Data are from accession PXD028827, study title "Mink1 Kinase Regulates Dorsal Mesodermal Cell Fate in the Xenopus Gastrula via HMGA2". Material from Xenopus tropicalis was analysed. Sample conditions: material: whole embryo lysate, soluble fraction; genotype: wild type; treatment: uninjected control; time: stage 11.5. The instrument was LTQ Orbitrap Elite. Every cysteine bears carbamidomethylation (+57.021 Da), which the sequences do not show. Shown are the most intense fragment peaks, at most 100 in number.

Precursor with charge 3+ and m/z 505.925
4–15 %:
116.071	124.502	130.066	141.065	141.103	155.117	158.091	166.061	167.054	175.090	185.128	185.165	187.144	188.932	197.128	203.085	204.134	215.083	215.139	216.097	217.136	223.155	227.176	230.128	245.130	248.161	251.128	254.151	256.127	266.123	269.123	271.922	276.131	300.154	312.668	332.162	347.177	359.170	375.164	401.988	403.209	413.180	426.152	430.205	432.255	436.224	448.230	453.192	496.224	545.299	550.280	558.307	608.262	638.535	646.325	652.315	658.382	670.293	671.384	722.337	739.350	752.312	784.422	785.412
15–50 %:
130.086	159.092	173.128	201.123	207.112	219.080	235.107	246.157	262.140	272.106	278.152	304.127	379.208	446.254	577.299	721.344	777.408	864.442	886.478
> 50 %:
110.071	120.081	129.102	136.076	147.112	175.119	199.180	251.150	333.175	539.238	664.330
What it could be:
1. IHQCISISMLADK [99%]
Mods: only the fixed ones; Molecular formula: C64H110N18O20S2; Calculated mass: 1514.7585 Da; Share of listed intensity explained: 43%; Bonds covered: 11 of 12; Neutral mass: 1514.753 Da; Stretches of unproven order: I1-H2
Assigned peaks:
* 110.071 = Imm-H
* 129.102 = y1-H2O+
* 130.086 = y1-NH3+
* 147.112 = y1+
* 223.155 = a2+
* 251.150 = b2+
* 262.140 = y2+
* 300.154 = int LAD
* 332.162 = int ISM
* 333.175 = y3+
* 379.208 = b3+
* 426.152 = int HQC
* 446.254 = y4+
* 539.238 = b4+
* 577.299 = y5+
* 646.325 = y6-H2O+
* 652.315 = b5+
* 664.330 = y6+
* 721.344 = b6-H2O+
* 722.337 = b6-NH3+
* 739.350 = b6+
* 777.408 = y7+
* 864.442 = y8+